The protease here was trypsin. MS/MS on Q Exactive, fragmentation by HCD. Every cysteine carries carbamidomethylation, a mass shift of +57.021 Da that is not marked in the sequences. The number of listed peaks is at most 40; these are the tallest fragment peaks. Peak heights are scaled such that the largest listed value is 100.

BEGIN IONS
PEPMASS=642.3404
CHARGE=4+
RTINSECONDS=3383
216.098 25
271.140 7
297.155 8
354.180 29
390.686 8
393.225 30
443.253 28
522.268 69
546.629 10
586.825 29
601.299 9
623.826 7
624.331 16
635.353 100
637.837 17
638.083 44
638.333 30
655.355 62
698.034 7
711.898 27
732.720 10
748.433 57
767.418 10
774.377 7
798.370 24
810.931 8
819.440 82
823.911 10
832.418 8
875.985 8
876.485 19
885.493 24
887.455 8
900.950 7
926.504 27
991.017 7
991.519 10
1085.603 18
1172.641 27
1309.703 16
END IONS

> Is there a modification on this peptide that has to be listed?
Yes. The peptide carries the following: a diglycine remnant of ubiquitin on K2.

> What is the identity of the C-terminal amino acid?
Arginine, i.e. R.

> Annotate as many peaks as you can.
393.225 [y(3) +FAR], 522.268 [y(4) +E], 635.353 [y(5) +I], 748.433 [y(6) +L], 885.493 [y(7) +H], 443.253 [y(7)++], 1085.603 [y(9) +TV], 1172.641 [y(10) +S], 586.825 [y(10)++], 1309.703 [y(11) +H], 655.355 [y(11)++], 711.898 [y(12)++ +L], 819.440 [y(14)++ +SQ], 546.629 [y(14)+++], 875.985 [y(15)++ +I], 926.504 [y(16)++ +T], 991.017 [y(17)++ +E], 732.720 [y(19)+++ +SQ], 767.418 [y(13)-NH3++], 810.931 [y(14)-NH3++], 354.180 [b(2)-NH3], 798.370 [b(6)-H2O], 832.418 [b(14)-H2O++], 900.950 [b(15)-H2O++], 637.837 [parent-H2O++++], 638.083 [parent-NH3++++], 216.098 [internal SQ], 638.333 [parent-NH3++++ 13C], 991.519 [y(17)++ 13C]

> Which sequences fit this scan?
QK[GG]SQETISQLHSTVHLIEFAR
Assignment confidence: almost certain

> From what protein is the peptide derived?
Perilipin-2 (Plin2, P43883), residues 242 to 262.

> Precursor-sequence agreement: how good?
That is an error of +1.0 ppm, since the calculated m/z is 642.3398.

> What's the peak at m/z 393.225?
The peak at m/z 393.225 is the ion y(3), which here means the last 3 residues (FAR), charge 1+.